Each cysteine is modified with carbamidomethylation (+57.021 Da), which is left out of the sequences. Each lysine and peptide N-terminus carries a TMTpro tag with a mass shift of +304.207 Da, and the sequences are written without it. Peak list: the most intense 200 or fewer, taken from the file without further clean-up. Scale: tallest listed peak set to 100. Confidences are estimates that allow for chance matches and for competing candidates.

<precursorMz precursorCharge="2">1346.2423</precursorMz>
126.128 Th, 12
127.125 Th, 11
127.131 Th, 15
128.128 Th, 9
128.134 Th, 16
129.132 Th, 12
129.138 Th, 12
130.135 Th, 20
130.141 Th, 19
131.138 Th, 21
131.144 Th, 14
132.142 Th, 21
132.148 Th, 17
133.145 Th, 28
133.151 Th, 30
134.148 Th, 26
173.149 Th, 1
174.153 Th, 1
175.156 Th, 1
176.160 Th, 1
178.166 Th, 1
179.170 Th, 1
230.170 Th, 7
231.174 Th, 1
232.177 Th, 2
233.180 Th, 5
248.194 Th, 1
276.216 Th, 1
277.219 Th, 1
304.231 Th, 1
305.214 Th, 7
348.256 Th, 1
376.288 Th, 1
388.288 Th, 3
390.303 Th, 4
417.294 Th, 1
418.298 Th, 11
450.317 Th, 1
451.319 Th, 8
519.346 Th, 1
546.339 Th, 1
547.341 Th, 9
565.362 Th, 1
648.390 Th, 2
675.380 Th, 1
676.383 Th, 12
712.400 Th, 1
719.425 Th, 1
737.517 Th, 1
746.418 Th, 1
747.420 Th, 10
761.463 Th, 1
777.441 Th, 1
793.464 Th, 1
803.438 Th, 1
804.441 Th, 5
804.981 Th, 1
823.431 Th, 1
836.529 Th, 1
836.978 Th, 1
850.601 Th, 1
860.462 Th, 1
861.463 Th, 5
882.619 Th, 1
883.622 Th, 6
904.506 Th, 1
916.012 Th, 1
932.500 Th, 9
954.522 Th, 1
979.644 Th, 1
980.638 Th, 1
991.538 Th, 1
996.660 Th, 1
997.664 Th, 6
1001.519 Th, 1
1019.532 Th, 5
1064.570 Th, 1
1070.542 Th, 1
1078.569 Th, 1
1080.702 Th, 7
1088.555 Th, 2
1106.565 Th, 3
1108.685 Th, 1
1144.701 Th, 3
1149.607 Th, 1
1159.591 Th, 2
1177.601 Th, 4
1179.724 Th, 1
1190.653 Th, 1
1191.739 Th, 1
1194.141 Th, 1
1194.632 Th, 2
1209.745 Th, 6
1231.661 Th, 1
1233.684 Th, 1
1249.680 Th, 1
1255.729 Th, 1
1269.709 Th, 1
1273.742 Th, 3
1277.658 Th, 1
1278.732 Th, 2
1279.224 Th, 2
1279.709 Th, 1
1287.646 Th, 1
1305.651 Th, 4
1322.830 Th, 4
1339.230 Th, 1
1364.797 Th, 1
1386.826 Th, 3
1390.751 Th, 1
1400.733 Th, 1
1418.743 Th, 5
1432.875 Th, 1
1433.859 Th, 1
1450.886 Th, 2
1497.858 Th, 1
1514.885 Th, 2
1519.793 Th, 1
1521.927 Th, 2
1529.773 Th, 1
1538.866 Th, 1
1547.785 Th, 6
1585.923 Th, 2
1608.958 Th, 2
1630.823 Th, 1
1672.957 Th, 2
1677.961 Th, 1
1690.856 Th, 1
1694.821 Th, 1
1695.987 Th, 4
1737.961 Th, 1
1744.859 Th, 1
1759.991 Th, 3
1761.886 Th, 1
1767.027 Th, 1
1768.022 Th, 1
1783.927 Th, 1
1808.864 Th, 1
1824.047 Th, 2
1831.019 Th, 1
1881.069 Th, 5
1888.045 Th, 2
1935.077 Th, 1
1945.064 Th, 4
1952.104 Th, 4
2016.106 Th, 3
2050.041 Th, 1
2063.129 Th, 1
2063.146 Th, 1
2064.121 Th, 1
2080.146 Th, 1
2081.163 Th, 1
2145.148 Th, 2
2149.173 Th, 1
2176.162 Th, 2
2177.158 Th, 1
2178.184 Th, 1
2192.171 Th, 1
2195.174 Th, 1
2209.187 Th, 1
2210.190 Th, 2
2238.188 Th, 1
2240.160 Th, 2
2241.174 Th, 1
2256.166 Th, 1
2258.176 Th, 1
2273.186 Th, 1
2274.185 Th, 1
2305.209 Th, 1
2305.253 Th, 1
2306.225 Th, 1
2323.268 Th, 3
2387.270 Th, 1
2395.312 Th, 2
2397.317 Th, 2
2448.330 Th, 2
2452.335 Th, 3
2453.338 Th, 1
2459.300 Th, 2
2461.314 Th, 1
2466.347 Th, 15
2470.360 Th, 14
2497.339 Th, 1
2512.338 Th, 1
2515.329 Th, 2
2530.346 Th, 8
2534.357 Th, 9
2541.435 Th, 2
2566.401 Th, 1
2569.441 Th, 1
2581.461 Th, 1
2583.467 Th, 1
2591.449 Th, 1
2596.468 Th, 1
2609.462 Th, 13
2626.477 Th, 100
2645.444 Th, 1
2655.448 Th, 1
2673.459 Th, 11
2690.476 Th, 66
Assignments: 126.128: reporter, 127.125: reporter, 127.131: reporter, 128.128: reporter, 128.134: reporter, 129.132: reporter, 129.138: reporter, 130.135: reporter, 130.141: reporter, 131.138: reporter, 131.144: reporter, 132.142: reporter, 132.148: reporter, 133.145: reporter, 133.151: reporter, 134.148: reporter, 305.214: tag ion, 390.303: a1, 418.298: b1, 451.319: y1, 519.346: a2, 547.341: b2, 648.390: a3, 676.383: b3, 719.425: a4, 747.420: b4, 761.463: y8-CH4SO^2, 793.464: y8^2, 804.441: b5, 804.981: y9-CH4SO^2, 823.431: int EM(+15.99)NK, 836.978: y9^2, 861.463: b6, 883.622: y2, 904.506: a7, 916.012: y11^2, 932.500: b7, 979.644: y3-H2O, 980.638: y3-NH3, 991.538: a8, 997.664: y3, 1001.519: b8-H2O, 1019.532: b8, 1064.570: y15-NH3^2, 1078.569: a9, 1080.702: y4-CH4SO, 1088.555: b9-H2O, 1106.565: b9, 1144.701: y4, 1149.607: a10, 1159.591: b10-H2O, 1177.601: b10, 1209.745: y5-CH4SO, 1255.729: y5-H2O, 1273.742: y5, 1277.658: a11, 1287.646: b11-H2O, 1305.651: b11, 1322.830: y6-CH4SO, 1386.826: y6, 1390.751: a12, 1400.733: b12-H2O, 1418.743: b12, 1450.886: y7-CH4SO, 1497.858: y7-NH3, 1514.885: y7, 1519.793: a13, 1521.927: y8-CH4SO, 1529.773: b13-H2O, 1547.785: b13, 1585.923: y8, 1608.958: y9-CH4SO, 1630.823: b14-CH4SO, 1672.957: y9, 1694.821: b14, 1695.987: y10-CH4SO, 1744.859: b15-CH4SO, 1759.991: y10, 1767.027: y11-CH4SO, 1768.022: y11-CH4SO iso1, 1808.864: b15, 1824.047: y12-CH4SO, 1831.019: y11, 1881.069: y13-CH4SO, 1888.045: y12, 1945.064: y13, 1952.104: y14-CH4SO, 2016.106: y14, 2081.163: y15-CH4SO, 2145.148: y15, 2177.158: b16-CH4SO, 2178.184: b16-CH4SO iso1, 2210.190: y16-CH4SO, 2256.166: y16-H2O
Best candidate: LEEAGGASSAQLEM(+15.99)NKK - 99%
PTMs: oxidation on M14
Calculated mass: 2690.4731 Da
Precursor mass error: -1.1 ppm
Bond coverage: 16 of 16
Source protein: Myosin heavy chain, cardiac muscle isoform isoform X3 (LOC103050634, A0A9F2QWV4)
Precursor neutral mass: 2690.470 Da

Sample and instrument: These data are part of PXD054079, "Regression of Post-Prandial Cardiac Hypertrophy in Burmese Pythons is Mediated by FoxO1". The sample originates from Python bivittatus. Digestion enzyme: trypsin. The mass spectrometer used for acquisition was Q Exactive HF-X. Where isotope peaks gave a fragment's charge, it was converted to its singly charged m/z.